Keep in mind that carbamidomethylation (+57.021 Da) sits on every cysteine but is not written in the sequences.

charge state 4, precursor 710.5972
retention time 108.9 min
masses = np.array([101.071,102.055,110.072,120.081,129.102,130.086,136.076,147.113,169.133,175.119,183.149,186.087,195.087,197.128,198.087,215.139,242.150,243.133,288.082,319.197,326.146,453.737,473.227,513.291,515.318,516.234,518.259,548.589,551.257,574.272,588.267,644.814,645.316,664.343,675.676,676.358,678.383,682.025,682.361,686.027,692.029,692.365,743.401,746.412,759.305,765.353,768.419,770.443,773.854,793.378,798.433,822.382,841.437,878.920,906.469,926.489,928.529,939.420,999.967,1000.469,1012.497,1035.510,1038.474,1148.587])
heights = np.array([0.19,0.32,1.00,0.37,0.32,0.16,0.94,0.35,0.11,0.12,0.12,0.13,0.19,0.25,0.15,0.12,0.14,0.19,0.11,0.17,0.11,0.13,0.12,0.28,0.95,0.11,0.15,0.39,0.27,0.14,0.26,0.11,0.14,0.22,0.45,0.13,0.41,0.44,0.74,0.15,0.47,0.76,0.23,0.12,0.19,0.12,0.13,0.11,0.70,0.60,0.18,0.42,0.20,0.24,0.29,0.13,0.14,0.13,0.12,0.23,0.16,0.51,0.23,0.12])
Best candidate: NHRDTWEVHLEEPIAGNYYPVTAK (99%)
Mods: none | Formula: C128H187N35O39 | Theoretical neutral mass: 2838.3725 Da | Precursor mass error: -4.5 ppm | Intensity explained: 51% | Bonds covered: 14 of 23 | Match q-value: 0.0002 | Neutral mass: 2838.360 Da | Residues whose order the peaks leave open: N1-E7, G16-N17, P20-V21, T22-A23
Interpreted peaks: E immonium (102.055) | H immonium (110.072) | y1-18 (129.102) | y1-17 (130.086) | Y immonium (136.076) | y1 (147.113) | internal PV-28 (169.133) | internal PV (197.128) | internal LE-28 (215.139) | internal IAG (242.150) | internal LE (243.133) | y3 (319.197) | b11(3+) (473.227) | y5 (515.318) | b12(3+) (516.234) | b13(3+) (548.589) | b9(2+) (588.267) | b10(2+) (644.814) | b10(2+) iso1 (645.316) | y6 (678.383) | b12(2+) (773.854) | b13(2+) (822.382) | y7 (841.437) | b14(2+) (878.920) | b7 (939.420) | b17(2+) (999.967) | b17(2+) iso1 (1000.469) | y9 (1012.497) | b8 (1038.474)

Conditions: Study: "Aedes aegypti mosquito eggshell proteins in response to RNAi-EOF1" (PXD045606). The sample was obtained from Aedes aegypti aegypti. Experimental condition: material: eggshell from mature ovarian follicles; extract: 6 M guanidine hydrochloride extraction, gel band; time: 4 days after blood meal. Digestion protease: trypsin. Acquisition was done on Q Exactive Plus.